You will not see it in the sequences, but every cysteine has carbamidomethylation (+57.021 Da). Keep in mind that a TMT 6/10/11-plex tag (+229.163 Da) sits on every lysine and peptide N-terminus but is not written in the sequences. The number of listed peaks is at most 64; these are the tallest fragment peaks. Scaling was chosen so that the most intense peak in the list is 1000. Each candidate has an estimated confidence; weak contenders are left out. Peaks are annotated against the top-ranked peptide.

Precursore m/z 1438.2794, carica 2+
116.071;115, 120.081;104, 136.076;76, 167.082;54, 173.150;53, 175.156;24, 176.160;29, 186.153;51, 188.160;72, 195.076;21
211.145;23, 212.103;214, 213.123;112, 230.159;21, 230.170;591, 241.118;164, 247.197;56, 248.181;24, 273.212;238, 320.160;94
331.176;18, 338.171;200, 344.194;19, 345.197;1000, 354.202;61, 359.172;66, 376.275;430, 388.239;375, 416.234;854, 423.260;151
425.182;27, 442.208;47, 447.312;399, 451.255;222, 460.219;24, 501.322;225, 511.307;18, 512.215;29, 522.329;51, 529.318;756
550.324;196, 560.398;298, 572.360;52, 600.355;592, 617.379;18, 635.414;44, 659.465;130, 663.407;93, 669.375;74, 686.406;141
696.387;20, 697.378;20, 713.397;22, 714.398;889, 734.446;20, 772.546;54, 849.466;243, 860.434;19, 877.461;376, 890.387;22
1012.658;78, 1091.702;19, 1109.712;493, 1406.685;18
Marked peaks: 376.275 is y1, 447.312 is y2, 560.398 is y3, 659.465 is y4, 772.546 is y5, 1012.658 is y7, 1109.712 is y8, 345.197 is b1, 416.234 is b2, 529.318 is b3, 600.355 is b4, 714.398 is b5, 877.461 is b6, 1091.702 is y8-H2O, 511.307 is b3-H2O, 696.387 is b5-H2O, 697.378 is b5-NH3, 860.434 is b6-NH3, 1406.685 is b11-NH3, 388.239 is a2, 501.322 is a3, 572.360 is a4, 686.406 is a5, 849.466 is a6, 212.103 is int PN, 213.123 is int PE[Methyl]-CO, 241.118 is int PE[Methyl], 320.160 is int PPE[Methyl]-H2O, 338.171 is int PPE[Methyl], 354.202 is int PE[Methyl]I, 359.172 is int PNF, 451.255 is int PPE[Methyl]I, 460.219 is int PNFT, 550.324 is int PPE[Methyl]IV, 663.407 is int PPE[Methyl]IVL, 120.081 is F immonium, 136.076 is Y immonium, 230.170 is tag ion
Proposed sequence: DALANYPNFTSVEDPPE[Methyl]IVLAK (high, 90%)
Modified residues: methylation on E17
Theoretical neutral mass: 2874.5421 Da
Backbone bonds with an ion: 13 of 21
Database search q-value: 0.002
Protein: Nebulin (Neb, A0A571BF58)
Protein positions: 5116-5137
Organism: Mus musculus
Neutral mass: 2874.544 Da

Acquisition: Derived from Mus musculus. Sample conditions: strain: C57BL/6 background; material: tibialis anterior muscle; health: mixed: healthy and Duchenne muscular dystrophy models; time: 16 weeks of age; multiplexed genotypes: wild type, mdx, mdx52 (3 mice each); fraction: IEF fraction 14. Protease used: trypsin. Data were collected with HCD fragmentation on Q Exactive.